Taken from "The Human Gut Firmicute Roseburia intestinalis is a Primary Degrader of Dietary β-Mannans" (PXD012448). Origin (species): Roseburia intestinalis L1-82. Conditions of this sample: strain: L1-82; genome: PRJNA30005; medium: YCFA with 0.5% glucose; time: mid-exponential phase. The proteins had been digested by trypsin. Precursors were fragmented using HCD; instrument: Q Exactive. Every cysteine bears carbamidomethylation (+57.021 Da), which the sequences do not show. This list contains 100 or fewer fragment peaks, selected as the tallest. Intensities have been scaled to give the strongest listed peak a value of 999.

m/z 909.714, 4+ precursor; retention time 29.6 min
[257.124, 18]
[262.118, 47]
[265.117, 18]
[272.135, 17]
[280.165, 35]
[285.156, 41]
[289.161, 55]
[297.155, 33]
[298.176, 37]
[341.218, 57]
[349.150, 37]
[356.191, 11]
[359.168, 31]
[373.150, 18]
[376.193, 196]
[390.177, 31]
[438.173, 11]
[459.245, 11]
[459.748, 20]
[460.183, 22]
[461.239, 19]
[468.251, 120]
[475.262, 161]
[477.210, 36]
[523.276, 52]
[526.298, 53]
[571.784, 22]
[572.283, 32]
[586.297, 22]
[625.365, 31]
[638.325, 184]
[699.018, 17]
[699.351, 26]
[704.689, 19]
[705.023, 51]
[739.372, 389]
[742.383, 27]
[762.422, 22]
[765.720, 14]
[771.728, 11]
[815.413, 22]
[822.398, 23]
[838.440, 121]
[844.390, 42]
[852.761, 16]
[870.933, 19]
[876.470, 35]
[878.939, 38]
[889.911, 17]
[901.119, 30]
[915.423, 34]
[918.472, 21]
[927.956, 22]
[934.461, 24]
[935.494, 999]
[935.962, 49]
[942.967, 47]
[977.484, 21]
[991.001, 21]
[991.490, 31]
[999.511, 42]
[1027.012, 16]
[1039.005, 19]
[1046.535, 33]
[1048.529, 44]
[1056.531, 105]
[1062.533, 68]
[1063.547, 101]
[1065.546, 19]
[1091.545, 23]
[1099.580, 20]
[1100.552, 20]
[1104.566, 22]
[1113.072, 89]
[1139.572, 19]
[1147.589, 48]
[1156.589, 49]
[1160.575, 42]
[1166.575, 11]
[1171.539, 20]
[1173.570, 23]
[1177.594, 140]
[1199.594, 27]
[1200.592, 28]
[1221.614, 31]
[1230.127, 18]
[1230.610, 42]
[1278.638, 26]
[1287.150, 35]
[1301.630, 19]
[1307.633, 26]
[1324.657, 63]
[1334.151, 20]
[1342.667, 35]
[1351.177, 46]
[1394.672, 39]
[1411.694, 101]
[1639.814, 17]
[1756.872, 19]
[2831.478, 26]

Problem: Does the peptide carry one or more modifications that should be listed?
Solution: No, none.

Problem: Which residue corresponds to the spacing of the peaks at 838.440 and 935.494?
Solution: The interval measures 97.054 and matches proline (P), residue mass 97.053.

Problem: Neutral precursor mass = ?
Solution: It comes to 3634.827 Da, via (m/z − 1.00728) × 4.

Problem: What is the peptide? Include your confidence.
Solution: IQVNAVHNADHTKEAQQLNISFNQPVTYVSGGR [almost certain]

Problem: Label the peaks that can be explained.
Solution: y_3 (289.161), y_4 (376.193), y_5 (475.262), y_6 (638.325), y_7 (739.372), y_8 (838.440), y_9 (935.494), y_9^2 (468.251), y_10 (1063.547), y_11 (1177.594), y_12 (1324.657), y_13 (1411.694), b_3 (341.218), b_5 (526.298), b_6 (625.365), b_7 (762.422), b_8 (876.470), b_10 (1062.533), b_11 (1199.594), b_16 (1756.872), b_16^2 (878.939), b_16^3 (586.297), b_17^2 (942.967), b_18^2 (999.511), b_19^2 (1056.531), b_19^3 (704.689), b_20^2 (1113.072), b_20^3 (742.383), b_21^2 (1156.589), b_22^2 (1230.127), b_23^2 (1287.150), b_24^2 (1351.177), b_24^3 (901.119), y_3-NH3 (272.135), y_4-NH3 (359.168), y_9-NH3 (918.472), y_9-H2O^2 (459.245), y_10-NH3 (1046.535), y_10-H2O^2 (523.276), y_11-NH3 (1160.575), y_12-NH3 (1307.633), y_13-NH3 (1394.672), b_17-NH3^2 (934.461), b_18-NH3^2 (991.001), b_21-H2O^2 (1147.589), b_22-NH3^2 (1221.614), b_23-NH3^2 (1278.638), b_24-NH3^2 (1342.667), int(QQ) (257.124), int(FN) (262.118), int(TY) (265.117), int(PVT-H2O) (280.165), int(VNA) (285.156), int(PVT) (298.176), int(SFN) (349.150), int(QLN) (356.191), int(FNQ) (390.177), int(HNAD) (438.173), int(PVTY) (461.239), int(SFNQ) (477.210), b_11 M+1 (1200.592)

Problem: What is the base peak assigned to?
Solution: The ion y_9 accounts for m/z 935.494: the last 9 residues (PVTYVSGGR), charge 1+.

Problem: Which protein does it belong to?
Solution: Uncharacterized protein (RIL182_01681, C7G7U2), residues 49 to 81.

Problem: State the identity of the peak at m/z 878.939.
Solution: It is b_16^2 at m/z 878.939: the first 16 residues (IQVNAVHNADHTKEAQ), charge 2+.

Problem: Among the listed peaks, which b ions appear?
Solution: b3, b5, b6, b7, b8, b10, b11, b16, b17, b18, b19, b20, b21, b22, b23 and b24.